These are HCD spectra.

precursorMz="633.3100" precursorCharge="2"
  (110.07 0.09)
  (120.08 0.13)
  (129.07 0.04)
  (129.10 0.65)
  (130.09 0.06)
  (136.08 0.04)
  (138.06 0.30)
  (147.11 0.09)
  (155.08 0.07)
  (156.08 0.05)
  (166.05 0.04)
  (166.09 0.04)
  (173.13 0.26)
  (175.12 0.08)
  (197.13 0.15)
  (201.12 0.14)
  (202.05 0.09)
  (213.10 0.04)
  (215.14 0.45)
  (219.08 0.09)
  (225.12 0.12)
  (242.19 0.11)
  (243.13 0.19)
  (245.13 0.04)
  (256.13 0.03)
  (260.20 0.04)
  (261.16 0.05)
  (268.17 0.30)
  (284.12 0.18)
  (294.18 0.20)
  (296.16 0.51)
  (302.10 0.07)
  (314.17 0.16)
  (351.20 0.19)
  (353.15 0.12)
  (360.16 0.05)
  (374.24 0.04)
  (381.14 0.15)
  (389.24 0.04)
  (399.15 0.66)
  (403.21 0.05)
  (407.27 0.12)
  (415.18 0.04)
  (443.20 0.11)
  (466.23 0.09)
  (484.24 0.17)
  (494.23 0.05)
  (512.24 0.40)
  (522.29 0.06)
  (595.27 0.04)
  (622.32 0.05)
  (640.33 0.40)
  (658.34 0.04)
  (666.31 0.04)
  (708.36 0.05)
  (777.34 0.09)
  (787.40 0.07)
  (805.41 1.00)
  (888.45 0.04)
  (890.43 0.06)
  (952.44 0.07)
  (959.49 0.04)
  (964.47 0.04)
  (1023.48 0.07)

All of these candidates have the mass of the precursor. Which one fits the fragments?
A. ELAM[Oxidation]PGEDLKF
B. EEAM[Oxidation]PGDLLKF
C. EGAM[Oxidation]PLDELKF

ELAM[Oxidation]PGEDLKF, labeled A. Ion types: b and y; matched: 11 for A, 3 for B and 3 for C.

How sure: 99%
Matched peaks: imm(F) = 120.08 | int PG = 155.08 | y1 = 166.09 | a2 = 215.14 | int AM[Oxidation] = 219.08 | b2-H2O = 225.12 | int LK = 242.19 | b2 = 243.13 | int PGE = 284.12 | y2 = 294.18 | b3-H2O = 296.16 | int GED = 302.10 | b3 = 314.17 | int PGED = 399.15 | y7²⁺ = 403.21 | y3 = 407.27 | int GEDL = 415.18 | b4-H2O = 443.20 | int PGEDL = 512.24 | y4 = 522.29 | int PGEDLK = 640.33 | y6 = 708.36 | y7-H2O = 787.40 | y7 = 805.41 | y8-CH4SO = 888.45 | y8 = 952.44 | y9-CH4SO = 959.49 | y9 = 1023.48